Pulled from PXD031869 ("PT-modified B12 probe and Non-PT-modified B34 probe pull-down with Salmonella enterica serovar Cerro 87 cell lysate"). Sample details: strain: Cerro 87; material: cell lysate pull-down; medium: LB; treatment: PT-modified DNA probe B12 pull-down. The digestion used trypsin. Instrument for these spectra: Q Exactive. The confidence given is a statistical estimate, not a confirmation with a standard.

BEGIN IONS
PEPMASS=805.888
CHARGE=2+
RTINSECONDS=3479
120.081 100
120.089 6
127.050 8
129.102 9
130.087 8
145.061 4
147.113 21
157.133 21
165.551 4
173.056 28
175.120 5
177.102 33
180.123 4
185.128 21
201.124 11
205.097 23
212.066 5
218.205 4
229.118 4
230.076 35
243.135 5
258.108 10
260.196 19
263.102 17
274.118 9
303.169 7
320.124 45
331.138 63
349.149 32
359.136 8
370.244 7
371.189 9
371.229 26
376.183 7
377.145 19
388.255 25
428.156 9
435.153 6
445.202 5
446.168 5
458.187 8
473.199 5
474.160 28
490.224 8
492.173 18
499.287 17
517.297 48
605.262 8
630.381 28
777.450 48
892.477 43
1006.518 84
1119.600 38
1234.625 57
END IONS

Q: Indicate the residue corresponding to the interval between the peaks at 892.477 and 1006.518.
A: That is a gap of 114.041, so it matches asparagine (N) (residue mass 114.043).

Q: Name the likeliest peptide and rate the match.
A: GDGFDLNDFLEQLK (near certain)

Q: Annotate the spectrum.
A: immonium F 120.081, y8 1006.518, y10 1234.625, y4 517.297, y6 777.450, internal DGF 320.124, y7 892.477, y9 1119.600, b3 230.076, internal GF-28 177.102, a4 349.149, y5 630.381, b2 173.056, b5-18 474.160, y3-17 371.229, y3 388.255, internal GF 205.097, y1 147.113, y2 260.196, b4 377.145, b5 492.173, y4-18 499.287, internal FD 263.102, internal DL-28 201.124, internal EQ 258.108, y1-18 129.102, b6 605.262, y1-17 130.087, b4-18 359.136, internal DLND 458.187, y3-18 370.244, internal FDL 376.183, internal DGFD 435.153, internal LE 243.135, b3-18 212.066, internal DL 229.118, a2 145.061

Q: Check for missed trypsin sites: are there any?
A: None.

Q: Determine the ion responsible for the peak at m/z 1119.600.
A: The ion y9 gives the peak at m/z 1119.600; it corresponds to the last 9 residues (LNDFLEQLK), charge 1+.